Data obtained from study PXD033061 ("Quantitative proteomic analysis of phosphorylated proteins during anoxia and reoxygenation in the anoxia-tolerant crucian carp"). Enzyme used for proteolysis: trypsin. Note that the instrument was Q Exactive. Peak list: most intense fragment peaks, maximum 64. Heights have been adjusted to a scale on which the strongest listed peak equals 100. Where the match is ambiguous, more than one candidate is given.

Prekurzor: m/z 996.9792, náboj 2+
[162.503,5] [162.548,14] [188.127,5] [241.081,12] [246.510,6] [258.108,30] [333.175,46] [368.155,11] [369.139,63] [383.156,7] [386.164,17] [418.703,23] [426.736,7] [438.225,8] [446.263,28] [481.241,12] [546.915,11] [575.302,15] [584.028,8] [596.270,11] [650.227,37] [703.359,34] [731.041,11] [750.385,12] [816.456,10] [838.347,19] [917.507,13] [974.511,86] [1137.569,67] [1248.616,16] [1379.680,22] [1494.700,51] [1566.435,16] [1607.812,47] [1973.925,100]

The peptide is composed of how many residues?
Its length is 17 residues.

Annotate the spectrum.
- y3 +GEK, 333.175
- y4 +L, 446.263
- y5 +E, 575.302
- y6 +Q, 703.359
- y7 +L, 816.456
- y8 +T, 917.507
- y9 +G, 974.511
- y10 +Y, 1137.569
- y12 +NQ, 1379.680
- y13 +D, 1494.700
- y14 +I, 1607.812
- b2 +QE, 258.108
- b3 +Q, 386.164
- y11-NH3, 1248.616
- b2-NH3, 241.081
- b3-H2O, 368.155
- b3-NH3, 369.139
- b4-H2O, 481.241
- b5-H2O, 596.270

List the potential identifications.
QEQIDNQYGTLQELGEK 99%

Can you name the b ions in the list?
b2 and b3.

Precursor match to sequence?
The calculated value is m/z 996.9791, and the resulting error is +0.1 ppm.

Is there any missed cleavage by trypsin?
None were missed.

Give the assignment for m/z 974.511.
The peak at m/z 974.511 comes from y9, that is, the last 9 residues (GTLQELGEK), charge 1+.